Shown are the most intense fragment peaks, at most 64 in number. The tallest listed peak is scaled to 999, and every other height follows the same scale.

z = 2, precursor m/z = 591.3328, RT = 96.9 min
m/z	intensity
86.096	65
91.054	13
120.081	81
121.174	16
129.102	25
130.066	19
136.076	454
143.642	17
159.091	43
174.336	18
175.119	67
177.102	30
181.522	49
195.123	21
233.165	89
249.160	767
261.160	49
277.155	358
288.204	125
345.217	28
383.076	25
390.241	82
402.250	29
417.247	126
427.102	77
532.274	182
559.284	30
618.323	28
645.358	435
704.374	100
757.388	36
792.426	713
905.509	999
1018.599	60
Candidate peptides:
* YLLFIDELR, 0.99
Formula: C57H88N12O15 | Calculated mass: 1180.6492 Da | Explained intensity: 88% | Bonds covered: 8 of 8 | Measured neutral mass: 1180.651 Da | Residues whose order the peaks leave open: none
Fragment ions:
175.119 → y(1)
288.204 → y(2)
417.247 → y(3)
532.274 → y(4)
645.358 → y(5)
792.426 → y(6)
905.509 → y(7)
1018.599 → y(8)
277.155 → b(2)
390.241 → b(3)
249.160 → a(2)
233.165 → int. LF-CO
261.160 → int. LF
86.096 → immonium L/I
120.081 → immonium F
136.076 → immonium Y

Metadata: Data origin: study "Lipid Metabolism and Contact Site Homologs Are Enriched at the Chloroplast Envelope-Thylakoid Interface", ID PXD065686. Sample organism: Lathyrus oleraceus. Recorded for this sample: material: chloroplast membrane fraction; extract: sucrose gradient membrane fraction, in-gel tryptic digest. Proteins were cut into peptides with trypsin. The measurements were made on Orbitrap Eclipse.